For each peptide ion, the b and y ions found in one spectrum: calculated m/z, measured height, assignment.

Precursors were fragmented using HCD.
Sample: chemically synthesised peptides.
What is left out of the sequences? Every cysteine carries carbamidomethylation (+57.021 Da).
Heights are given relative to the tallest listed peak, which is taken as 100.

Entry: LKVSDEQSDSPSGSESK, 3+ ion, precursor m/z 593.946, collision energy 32
147.11 6 y1
234.14 19 y2
242.19 23 b2
336.68 4 b6(2+)
341.25 9 b3
346.17 75 y7(2+)
363.19 5 y3
389.68 12 y8(2+)
400.71 5 b7(2+)
428.29 5 b4
444.23 3 b8(2+)
450.22 7 y4
501.74 3 b9(2+)
507.24 23 y5
543.31 12 b5
545.26 5 b10(2+)
593.78 8 b11(2+)
594.27 63 y6
672.36 13 b6
691.33 100 y7
778.36 37 y8
800.41 12 b7
887.45 5 b8
893.38 18 y9
980.42 20 y10
1002.47 14 b9
1089.51 11 b10

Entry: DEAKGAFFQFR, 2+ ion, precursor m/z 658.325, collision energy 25
175.12 4 y1
245.08 20 b2
316.11 12 b3
322.19 3 y2
444.21 4 b4
450.25 5 y3
500.77 33 y8(2+)
501.23 6 b5
536.29 69 y9(2+)
572.27 8 b6
597.31 12 y4
600.81 22 y10(2+)
719.34 4 b7
744.38 21 y5
815.42 15 y6
866.40 2 b8
872.44 100 y7
994.46 2 b9
1000.54 12 y8
1071.57 6 y9
1141.53 1 b10

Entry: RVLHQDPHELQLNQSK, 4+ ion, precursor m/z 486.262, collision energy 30
147.11 20 y1
234.14 10 y2
253.66 12 b4(2+)
317.69 9 b5(2+)
328.51 12 b8(3+)
359.20 5 y6(2+)
369.26 17 b3
371.52 30 b9(3+)
375.21 100 b6(2+)
409.22 10 b10(3+)
423.73 5 b7(2+)
451.91 14 b11(3+)
476.25 16 y4
480.26 13 y8(2+)
492.26 23 b8(2+)
506.32 17 b4
527.61 3 b13(3+)
548.79 15 y9(2+)
556.78 27 b9(2+)
570.30 6 b14(3+)
589.33 26 y5
597.32 37 y10(2+)
599.31 12 b15(3+)
613.33 11 b10(2+)
677.35 10 b11(2+)
717.39 14 y6
749.41 15 b6
830.47 10 y7
959.52 7 y8

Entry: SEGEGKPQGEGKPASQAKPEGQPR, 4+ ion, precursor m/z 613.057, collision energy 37
175.12 1 y1
217.08 33 b2
272.17 4 y2
274.10 7 b3
342.18 13 y6(2+)
400.23 1 y3
403.15 3 b4
406.22 3 y7(2+)
422.56 5 y12(3+)
441.74 1 y8(2+)
457.25 15 y4
505.77 1 y9(2+)
549.29 8 y10(2+)
584.81 5 y11(2+)
586.29 7 y5
588.26 1 b6
588.97 2 y17(3+)
621.32 18 y18(3+)
621.98 10 b19(3+)
633.33 34 y12(2+)
664.02 2 y19(3+)
676.83 1 b14(2+)
683.03 7 y20(3+)
683.35 100 y6
697.38 2 y13(2+)
725.89 5 y14(2+)
726.04 1 y21(3+)
745.05 17 y22(3+)
784.37 1 b16(2+)
788.06 2 y23(3+)
790.41 2 y15(2+)
811.44 10 y7
818.92 11 y16(2+)
882.48 10 y8
882.95 2 y17(2+)
883.94 1 b18(2+)
931.48 38 y18(2+)
932.46 19 b19(2+)
999.44 1 b10
1010.54 3 y9
1056.46 1 b11
1097.57 4 y10
1168.61 2 y11
1184.55 1 b12
1265.66 14 y12